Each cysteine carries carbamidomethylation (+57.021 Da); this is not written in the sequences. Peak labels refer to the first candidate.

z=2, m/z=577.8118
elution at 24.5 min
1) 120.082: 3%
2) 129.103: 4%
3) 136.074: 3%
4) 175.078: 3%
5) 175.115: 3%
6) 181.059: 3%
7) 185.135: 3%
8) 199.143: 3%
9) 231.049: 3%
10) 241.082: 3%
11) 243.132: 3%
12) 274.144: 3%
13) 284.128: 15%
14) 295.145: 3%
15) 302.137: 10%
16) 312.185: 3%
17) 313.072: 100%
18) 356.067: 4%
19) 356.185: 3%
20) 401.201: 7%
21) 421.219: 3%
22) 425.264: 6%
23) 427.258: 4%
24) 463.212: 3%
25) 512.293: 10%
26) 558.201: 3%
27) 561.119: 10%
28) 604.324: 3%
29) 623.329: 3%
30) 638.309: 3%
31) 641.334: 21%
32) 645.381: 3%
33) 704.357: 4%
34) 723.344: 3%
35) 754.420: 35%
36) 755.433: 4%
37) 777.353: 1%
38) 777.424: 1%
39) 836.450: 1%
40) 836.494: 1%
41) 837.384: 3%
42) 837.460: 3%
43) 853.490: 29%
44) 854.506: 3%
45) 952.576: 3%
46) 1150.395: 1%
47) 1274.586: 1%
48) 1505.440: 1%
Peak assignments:
int VV 199.143
int LE 243.132
a3 274.144
b3-H2O 284.128
b3 302.137
b4 401.201
y3 425.264
y4 512.293
y5-H2O 623.329
y5 641.334
y6 754.420
y7-NH3 836.450
y7 853.490
y8 952.576
Call: DSVVLESLHR
Assignment confidence: 99%
Mods: none | Chemical formula: C49H83N15O17 | Explained intensity: 43% | Backbone bonds with an ion: 6 of 9 | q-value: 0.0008 | Protein match: Bifunctional dethiobiotin synthetase/7,8-diamino-pelargonic acid aminotransferase, mitochondrial (LOC101488228, A0A1S2YPB2) | Protein's organism: Cicer arietinum

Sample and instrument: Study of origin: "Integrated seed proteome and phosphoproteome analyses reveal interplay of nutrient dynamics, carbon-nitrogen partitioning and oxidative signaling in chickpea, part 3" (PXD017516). Sample source (organism): Cicer arietinum. Proteolysis: trypsin. The peptides were measured on TripleTOF 6600.